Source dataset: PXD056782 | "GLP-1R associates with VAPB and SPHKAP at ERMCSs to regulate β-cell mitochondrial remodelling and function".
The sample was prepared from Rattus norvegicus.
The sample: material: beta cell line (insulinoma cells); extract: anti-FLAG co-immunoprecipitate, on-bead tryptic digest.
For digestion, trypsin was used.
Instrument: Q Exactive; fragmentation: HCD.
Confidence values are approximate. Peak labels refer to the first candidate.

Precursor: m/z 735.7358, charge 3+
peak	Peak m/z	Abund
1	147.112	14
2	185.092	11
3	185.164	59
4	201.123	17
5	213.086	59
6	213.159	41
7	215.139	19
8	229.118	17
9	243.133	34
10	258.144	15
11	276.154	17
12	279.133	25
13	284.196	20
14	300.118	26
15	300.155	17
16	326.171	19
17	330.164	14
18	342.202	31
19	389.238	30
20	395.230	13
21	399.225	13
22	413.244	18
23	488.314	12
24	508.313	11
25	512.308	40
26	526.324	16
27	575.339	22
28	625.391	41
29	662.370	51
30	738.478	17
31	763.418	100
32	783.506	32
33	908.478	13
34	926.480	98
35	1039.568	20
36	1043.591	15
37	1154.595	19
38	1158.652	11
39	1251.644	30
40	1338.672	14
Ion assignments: y1 +K = 147.11, y2 +E = 276.15, y3 +L = 389.24, y5 +SV = 575.34, y6 +S = 662.37, y7 +T = 763.42, y8 +Y = 926.48, y9 +I = 1039.57, y10 +D = 1154.60, y11 +P = 1251.64, y12 +S = 1338.67, b2 +VI = 213.16, b3 +E = 342.20, b5 +LG = 512.31, b6 +L = 625.39, b7 +L = 738.48, y2-H2O = 258.14, y8-H2O = 908.48, a2 = 185.16, int SP = 185.09, int DI-CO = 201.12, int PD = 213.09, int IE-CO = 215.14, int DI = 229.12, int IE = 243.13, int LGL = 284.20, int SPD = 300.12, int ELG = 300.16, int PDI = 326.17, int LES = 330.16
Proposed sequence: VIELGLLESPDIYTSSVLEK, probability 99%
PTMs: none
Formula: C100H165N21O34
Intensity explained: 85%
Backbone bonds with an ion: 16 of 19
Protein match: Senataxin (Setx, A0A8I5ZYQ6)
Position in protein: 199-218
Protein's organism: Rattus norvegicus
Precursor neutral mass: 2204.186 Da
Residues whose order the peaks leave open: V1-I2, L4-G5, S16-V17